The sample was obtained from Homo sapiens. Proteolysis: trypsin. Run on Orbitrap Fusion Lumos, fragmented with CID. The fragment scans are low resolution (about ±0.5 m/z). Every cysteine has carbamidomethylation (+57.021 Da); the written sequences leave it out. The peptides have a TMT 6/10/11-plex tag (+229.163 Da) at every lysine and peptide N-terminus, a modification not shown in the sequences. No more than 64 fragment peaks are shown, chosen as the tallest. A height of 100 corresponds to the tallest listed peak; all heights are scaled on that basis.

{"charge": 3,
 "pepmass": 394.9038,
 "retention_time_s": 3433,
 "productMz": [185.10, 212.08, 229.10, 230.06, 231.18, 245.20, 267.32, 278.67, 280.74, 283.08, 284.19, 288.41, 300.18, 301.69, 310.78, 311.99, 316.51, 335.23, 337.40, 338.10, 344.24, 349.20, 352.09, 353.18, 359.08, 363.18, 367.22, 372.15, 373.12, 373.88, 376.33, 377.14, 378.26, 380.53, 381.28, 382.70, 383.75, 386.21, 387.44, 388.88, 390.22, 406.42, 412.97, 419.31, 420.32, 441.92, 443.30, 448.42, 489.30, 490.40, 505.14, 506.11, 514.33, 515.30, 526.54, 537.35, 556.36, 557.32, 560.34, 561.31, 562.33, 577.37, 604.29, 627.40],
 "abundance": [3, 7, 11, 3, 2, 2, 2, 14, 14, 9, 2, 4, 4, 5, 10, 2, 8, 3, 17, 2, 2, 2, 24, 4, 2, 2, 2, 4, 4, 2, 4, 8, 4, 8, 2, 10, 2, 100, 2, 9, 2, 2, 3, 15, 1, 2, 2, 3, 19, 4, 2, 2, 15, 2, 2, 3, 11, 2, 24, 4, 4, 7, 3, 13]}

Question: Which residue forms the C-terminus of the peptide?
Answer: Arginine (R)

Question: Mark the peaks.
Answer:
419.31 → y3
556.36 → y4
278.67 → y4++
335.23 → y5++
443.30 → b3
514.33 → b4
627.40 → b5
382.70 → b6++
420.32 → y3 isotope
515.30 → b4 isotope
557.32 → y4 isotope

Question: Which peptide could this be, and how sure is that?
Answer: AAAALHMLR (99%)

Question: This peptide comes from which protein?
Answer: Ras and Rab interactor 1 (RIN1, Q13671), residues 76 to 84.

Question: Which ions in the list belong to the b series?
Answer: b3, b4, b5 and b6.

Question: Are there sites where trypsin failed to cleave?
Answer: No missed cleavages.